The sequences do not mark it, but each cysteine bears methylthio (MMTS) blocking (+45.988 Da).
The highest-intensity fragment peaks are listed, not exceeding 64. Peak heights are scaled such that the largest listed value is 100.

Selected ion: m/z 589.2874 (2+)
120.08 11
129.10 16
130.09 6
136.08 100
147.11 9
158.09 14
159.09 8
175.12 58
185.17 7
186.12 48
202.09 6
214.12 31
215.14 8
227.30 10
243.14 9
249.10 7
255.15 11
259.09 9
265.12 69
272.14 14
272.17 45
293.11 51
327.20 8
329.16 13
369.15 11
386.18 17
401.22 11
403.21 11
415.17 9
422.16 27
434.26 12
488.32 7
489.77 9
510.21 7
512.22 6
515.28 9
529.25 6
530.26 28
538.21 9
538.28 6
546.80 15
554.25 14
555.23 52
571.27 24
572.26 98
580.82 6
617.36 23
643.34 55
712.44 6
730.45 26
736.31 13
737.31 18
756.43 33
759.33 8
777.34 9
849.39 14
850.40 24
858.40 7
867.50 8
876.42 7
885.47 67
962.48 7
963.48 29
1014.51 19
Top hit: YEEIIEEPR
Estimated confidence: 99%
Elemental formula: C52H80N12O19
Calculated monoisotopic mass: 1176.5663 Da
Precursor mass error: -5.1 ppm
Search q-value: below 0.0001
Neutral mass: 1176.560 Da
Residues whose order the peaks leave open: none
Ion assignments:
* 136.08 = immonium Y
* 158.09 = y1-17
* 175.12 = y1
* 215.14 = int(EI-28)
* 243.14 = int(EI)
* 255.15 = y2-17
* 259.09 = int(EE)
* 265.12 = a2
* 272.17 = y2
* 293.11 = b2
* 401.22 = y3
* 422.16 = b3
* 530.26 = y4
* 643.34 = y5
* 756.43 = y6
* 885.47 = y7
* 1014.51 = y8

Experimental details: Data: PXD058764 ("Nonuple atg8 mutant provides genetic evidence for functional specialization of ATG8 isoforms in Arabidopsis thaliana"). Taxonomy: Arabidopsis thaliana. Experimental condition: strain: Col-0; material: seedlings, 7-day-old; extract: streptavidin pull-down of biotinylated proteins, on-bead trypsin digest. Digestion of the proteins employed trypsin. The mass spectrometer used was Orbitrap Exploris 480, with HCD as the fragmentation method.